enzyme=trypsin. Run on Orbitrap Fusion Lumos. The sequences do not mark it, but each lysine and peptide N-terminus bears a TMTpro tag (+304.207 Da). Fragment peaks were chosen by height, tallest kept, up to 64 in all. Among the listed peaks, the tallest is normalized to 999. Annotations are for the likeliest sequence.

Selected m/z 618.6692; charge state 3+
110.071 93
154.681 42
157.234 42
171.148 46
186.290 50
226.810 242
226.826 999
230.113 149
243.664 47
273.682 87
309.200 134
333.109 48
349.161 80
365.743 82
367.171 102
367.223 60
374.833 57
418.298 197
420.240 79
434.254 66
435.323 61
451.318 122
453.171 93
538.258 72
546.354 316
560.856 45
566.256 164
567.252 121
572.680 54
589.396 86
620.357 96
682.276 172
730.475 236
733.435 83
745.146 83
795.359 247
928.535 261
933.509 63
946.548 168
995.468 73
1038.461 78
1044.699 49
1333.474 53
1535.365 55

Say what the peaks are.
230.113 is y2+ +PN; 367.171 is y3+ +H; 567.252 is y5+ +AE; 682.276 is y6+ +D; 795.359 is y7+ +L; 995.468 is y9+ +SI; 418.298 is b1+ +I; 546.354 is b2+ +Q; 730.475 is b4+ +AL; 946.548 is b6+ +ES; 349.161 is y3-H2O+; 928.535 is b6-H2O+; 589.396 is a3+; 453.171 is internal DAEH; 110.071 is imm. H

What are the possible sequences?
IQALESILDAEHPN (secure, 99%)

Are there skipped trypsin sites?
None.

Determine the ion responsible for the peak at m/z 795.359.
The annotation at m/z 795.359 is y7+, which stands for the last 7 residues (LDAEHPN), charge 1+.

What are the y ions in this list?
y2, y3, y5, y6, y7 and y9.

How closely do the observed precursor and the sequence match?
That is an error of +0.1 ppm, since the calculated m/z is 618.6691.